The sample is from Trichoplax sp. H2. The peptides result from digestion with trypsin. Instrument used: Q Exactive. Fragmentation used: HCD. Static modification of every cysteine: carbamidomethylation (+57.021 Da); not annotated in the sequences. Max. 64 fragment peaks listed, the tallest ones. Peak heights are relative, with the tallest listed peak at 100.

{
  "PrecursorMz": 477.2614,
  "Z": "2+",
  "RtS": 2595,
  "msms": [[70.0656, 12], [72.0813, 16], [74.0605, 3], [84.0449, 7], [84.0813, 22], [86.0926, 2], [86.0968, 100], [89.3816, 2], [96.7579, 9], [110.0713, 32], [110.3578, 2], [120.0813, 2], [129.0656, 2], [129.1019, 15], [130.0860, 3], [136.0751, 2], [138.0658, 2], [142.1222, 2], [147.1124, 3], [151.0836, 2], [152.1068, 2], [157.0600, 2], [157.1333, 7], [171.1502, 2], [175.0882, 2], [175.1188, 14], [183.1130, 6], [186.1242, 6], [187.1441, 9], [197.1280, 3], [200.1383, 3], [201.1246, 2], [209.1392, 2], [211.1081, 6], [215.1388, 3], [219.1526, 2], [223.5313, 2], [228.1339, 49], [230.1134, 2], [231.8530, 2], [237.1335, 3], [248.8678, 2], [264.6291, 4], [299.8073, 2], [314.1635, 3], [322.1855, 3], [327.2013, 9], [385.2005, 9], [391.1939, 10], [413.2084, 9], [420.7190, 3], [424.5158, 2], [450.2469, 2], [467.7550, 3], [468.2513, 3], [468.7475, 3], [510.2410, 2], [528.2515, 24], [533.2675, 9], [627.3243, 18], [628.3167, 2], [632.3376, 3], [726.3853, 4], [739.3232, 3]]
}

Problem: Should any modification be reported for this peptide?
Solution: No, none.

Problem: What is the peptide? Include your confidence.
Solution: LNVVHSER (confidence 0.99)

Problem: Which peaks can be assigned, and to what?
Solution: y1 (175.1188), y3 (391.1939), y4 (528.2515), y4(2+) (264.6291), y5 (627.3243), y5(2+) (314.1635), y6 (726.3853), y7(2+) (420.7190), b2 (228.1339), b3 (327.2013), y4-H2O (510.2410), b2-NH3 (211.1081), a2 (200.1383), prec-H2O(2+) (468.2513), prec-NH3(2+) (468.7475), VH-CO internal (209.1392), VH internal (237.1335), NVVH internal (450.2469), imm V (72.0813), imm E-H2O (84.0449), imm L/I (86.0968), imm H (110.0713)

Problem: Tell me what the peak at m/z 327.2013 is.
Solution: Ion b3 is the peak at m/z 327.2013: the first 3 residues (LNV), charge 1+.

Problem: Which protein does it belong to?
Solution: 3',5'-cyclic-AMP phosphodiesterase (TRIADDRAFT_54830, B3RT43, Trichoplax adhaerens), residues 35 to 42.

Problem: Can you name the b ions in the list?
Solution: b2 and b3.